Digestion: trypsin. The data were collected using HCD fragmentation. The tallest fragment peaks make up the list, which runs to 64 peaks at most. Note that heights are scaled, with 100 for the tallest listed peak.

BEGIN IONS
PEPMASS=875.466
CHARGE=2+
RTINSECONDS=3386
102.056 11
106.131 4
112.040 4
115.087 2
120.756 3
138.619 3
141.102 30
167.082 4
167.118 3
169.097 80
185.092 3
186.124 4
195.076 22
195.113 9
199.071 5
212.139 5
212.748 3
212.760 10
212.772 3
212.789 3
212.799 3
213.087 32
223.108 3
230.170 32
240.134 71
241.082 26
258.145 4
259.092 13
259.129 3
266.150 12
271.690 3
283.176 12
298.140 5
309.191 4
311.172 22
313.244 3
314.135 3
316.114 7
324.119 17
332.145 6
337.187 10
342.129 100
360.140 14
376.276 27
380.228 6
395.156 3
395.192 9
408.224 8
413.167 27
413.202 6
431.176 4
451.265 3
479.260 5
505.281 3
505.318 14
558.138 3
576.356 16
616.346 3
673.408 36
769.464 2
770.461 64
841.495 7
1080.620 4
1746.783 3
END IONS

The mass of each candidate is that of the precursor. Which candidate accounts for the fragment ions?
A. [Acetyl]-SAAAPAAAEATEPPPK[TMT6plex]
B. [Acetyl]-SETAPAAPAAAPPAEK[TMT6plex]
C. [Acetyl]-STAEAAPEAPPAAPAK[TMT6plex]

Best fit: B

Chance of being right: 0.99
Marked peaks:
y1 376.276
y2 505.318
y3 576.356
y4 673.408
y5 770.461
y6 841.495
y9 1080.620
b2 259.092
b3 360.140
b4 431.176
b2-H2O 241.082
b3-H2O 342.129
b4-H2O 413.167
a1 102.056
a3 332.145
int AP-CO 141.102
int PP-CO 167.118
int AP 169.097
int PP 195.113
int APA 240.134
int APP 266.150
int PAE 298.140
int APAA 311.172
int PAAP 337.187
int PPAE 395.192
int PAAPA 408.224
int PAAPAA 479.260
intact tag 230.170